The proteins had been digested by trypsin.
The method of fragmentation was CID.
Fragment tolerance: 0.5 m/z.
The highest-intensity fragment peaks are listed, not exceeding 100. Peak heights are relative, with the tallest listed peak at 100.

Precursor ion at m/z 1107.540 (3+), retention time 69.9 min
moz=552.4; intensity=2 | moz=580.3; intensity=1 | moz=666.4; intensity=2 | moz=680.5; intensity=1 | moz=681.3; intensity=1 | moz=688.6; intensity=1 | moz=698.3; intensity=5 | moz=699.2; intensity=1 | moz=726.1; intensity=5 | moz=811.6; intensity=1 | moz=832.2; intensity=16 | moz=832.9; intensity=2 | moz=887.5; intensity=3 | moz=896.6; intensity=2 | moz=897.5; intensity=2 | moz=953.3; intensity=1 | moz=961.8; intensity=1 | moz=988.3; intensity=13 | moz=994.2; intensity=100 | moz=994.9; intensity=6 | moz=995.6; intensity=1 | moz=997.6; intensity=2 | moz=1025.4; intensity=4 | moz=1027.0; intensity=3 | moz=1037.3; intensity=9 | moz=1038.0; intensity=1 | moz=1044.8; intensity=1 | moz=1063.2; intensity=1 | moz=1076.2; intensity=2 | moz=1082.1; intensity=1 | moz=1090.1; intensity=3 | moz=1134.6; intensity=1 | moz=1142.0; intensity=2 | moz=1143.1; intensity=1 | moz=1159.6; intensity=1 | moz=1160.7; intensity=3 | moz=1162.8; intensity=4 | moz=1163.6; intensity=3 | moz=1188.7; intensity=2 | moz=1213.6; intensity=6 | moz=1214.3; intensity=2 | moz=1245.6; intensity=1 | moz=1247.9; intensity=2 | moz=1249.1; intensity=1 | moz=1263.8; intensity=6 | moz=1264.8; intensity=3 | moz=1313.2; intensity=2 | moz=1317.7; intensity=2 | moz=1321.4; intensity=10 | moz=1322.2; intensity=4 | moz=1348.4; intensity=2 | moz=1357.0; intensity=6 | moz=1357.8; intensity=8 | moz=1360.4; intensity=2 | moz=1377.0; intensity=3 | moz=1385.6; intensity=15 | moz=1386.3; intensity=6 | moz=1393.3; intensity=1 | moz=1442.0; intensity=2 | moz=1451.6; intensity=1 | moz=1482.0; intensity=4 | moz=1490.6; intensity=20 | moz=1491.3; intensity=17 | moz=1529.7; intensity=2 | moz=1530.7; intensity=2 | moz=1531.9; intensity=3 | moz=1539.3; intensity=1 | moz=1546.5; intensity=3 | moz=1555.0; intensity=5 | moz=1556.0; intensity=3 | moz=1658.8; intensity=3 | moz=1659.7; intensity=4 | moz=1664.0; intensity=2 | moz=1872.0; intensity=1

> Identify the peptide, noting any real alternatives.
VLEPLGADTTGSQFLEPDGSFPNHIPNPENK 99%

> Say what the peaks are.
y28+++ 994.2
y28++ 1490.6
y15++ 832.2
y26++ 1385.6
y28-NH3+++ or y28-H2O+++ 988.3
y24++ 1321.4
y29+++ 1037.3
y25++ 1357.0
y23++ 1263.8
y29++ 1555.0
y6+ 698.3
y13++ 726.1
y21++ 1162.8
b16+ 1658.8
y16-H2O++ 887.5
b29++ 1530.7
y6+ 13C 699.2